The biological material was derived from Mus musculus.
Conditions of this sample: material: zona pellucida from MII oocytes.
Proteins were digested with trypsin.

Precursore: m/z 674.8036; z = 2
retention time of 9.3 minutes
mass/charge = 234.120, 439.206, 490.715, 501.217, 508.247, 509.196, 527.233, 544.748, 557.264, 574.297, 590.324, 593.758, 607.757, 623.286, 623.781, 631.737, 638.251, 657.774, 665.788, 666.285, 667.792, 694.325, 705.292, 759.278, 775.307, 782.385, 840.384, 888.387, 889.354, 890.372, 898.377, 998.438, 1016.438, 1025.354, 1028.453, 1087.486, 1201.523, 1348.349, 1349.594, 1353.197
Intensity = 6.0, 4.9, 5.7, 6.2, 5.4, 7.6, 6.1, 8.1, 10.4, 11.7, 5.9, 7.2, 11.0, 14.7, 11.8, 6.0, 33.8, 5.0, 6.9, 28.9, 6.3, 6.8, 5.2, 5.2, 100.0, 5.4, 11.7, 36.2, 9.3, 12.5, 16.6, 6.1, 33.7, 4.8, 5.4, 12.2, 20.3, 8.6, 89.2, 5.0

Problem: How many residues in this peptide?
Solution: 11 residues in total.

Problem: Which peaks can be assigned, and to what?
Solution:
a2: 234.120
int QLHE: 508.247
b5-NH3: 557.264
b5: 574.297
y5: 638.251
p-H2O++: 665.788
p-NH3++: 666.285
b6-NH3: 694.325
y6: 775.307
b7: 840.384
y7: 888.387
y8-H2O: 998.438
y8: 1016.438
y9: 1087.486
y10: 1201.523

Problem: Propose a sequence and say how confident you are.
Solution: FNAQLHEC(cam)SSR, 99%

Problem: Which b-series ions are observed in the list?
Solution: b5 and b7.

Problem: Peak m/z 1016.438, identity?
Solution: The signal at m/z 1016.438 corresponds to y8, namely the last 8 residues (QLHECSSR), charge 1+.

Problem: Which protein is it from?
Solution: Zona pellucida sperm-binding protein 3 (Zp3, P10761), residues 91 to 101.

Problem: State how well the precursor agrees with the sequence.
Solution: Theoretical m/z 674.8068; mass error -4.7 ppm.